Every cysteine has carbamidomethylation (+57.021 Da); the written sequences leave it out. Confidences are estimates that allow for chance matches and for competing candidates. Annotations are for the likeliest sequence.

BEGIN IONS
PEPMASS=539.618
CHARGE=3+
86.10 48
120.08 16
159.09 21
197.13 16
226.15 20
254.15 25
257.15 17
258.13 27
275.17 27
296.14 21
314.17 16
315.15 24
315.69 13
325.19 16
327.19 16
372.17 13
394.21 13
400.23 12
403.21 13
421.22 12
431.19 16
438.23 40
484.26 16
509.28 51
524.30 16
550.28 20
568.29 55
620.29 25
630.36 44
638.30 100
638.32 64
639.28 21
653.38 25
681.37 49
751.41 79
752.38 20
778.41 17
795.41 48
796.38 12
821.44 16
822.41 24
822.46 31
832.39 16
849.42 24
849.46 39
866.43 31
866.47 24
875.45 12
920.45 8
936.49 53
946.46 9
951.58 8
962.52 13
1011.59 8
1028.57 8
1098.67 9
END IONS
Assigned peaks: 275.17: y2 +QK, 438.23: y3 +Y, 509.28: y4 +A, 638.32: y5 +E, 751.41: y6 +L, 936.49: y8 +NA, 254.15: b3 +GPV, 325.19: b4 +A, 568.29: b6 +GW, 681.37: b7 +I, 795.41: b8 +N, 866.47: b9 +A, 620.29: y5-H2O, 403.21: y7-NH3^2, 550.28: b6-H2O, 778.41: b8-NH3, 849.42: b9-NH3, 962.52: b10-NH3, 653.38: a7, 197.13: internal-PV, 315.15: internal-AGW, 86.10: imm. L/I
Best hit: GPVAGWINALEAYQK
Match confidence: 0.99
Backbone bonds with an ion: 10 of 14 | Taxon: Homo sapiens | Measured neutral mass: 1615.832 Da | Order not fixed by the main ion series: G1-V3, G5-W6, Q14-K15

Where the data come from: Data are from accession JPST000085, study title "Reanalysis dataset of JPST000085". Sample source (organism): Homo sapiens. Sample details: strain: 585A1 induced pluripotent stem cell line; material: cells. Cleaved with trypsin. Spectra were acquired on TripleTOF 5600.